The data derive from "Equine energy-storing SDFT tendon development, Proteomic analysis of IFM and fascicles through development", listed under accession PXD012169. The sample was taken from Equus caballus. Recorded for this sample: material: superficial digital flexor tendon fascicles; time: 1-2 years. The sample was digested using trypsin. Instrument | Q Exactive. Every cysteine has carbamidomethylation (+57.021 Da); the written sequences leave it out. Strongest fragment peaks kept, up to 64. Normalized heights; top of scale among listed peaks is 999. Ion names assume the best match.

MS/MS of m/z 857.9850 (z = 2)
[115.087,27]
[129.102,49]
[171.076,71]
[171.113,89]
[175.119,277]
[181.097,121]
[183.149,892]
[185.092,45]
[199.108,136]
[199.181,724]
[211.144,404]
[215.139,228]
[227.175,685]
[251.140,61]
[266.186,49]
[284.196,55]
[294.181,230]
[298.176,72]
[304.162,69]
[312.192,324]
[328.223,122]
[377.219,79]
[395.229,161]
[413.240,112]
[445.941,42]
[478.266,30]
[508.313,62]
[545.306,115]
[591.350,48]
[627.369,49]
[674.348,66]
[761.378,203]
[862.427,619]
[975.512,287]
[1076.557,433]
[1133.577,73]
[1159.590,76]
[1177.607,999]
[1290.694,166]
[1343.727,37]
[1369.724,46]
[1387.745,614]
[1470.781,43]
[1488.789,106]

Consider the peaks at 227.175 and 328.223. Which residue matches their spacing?
Between the peaks lies a gap of 101.048, matching threonine (T), for which the residue mass is 101.048.

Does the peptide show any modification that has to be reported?
Yes - deamidation on Q14.

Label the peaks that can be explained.
175.119 is y1+ | 304.162 is y2+ | 545.306 is y4+ | 674.348 is y5+ | 761.378 is y6+ | 862.427 is y7+ | 975.512 is y8+ | 1076.557 is y9+ | 1177.607 is y10+ | 1290.694 is y11+ | 1387.745 is y12+ | 1488.789 is y13+ | 227.175 is b2+ | 328.223 is b3+ | 1159.590 is y10-H2O+ | 1369.724 is y12-H2O+ | 1470.781 is y13-H2O+ | 199.181 is a2+ | 171.113 is int(TP-CO) | 181.097 is int(TP-H2O) | 183.149 is int(PI-CO) | 199.108 is int(TP) | 211.144 is int(PI) | 215.139 is int(LT) | 294.181 is int(LTP-H2O) | 312.192 is int(LTP) | 413.240 is int(TPIT) | 627.369 is int(PITTLT)

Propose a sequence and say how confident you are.
LLTPITTLTSEQIQ(deam)R (prob. 95%); else LLTPITTLTSEQ(deam)IQR (prob. 5%)

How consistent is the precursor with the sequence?
Computed m/z 857.9829, giving +2.4 ppm error.

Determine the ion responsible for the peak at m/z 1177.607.
The peak at m/z 1177.607 belongs to y10+, i.e. the last 10 residues (TTLTSEQIQR), charge 1+.

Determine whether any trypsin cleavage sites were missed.
No, none.

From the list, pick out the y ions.
y1, y2, y4, y5, y6, y7, y8, y9, y10, y11, y12 and y13.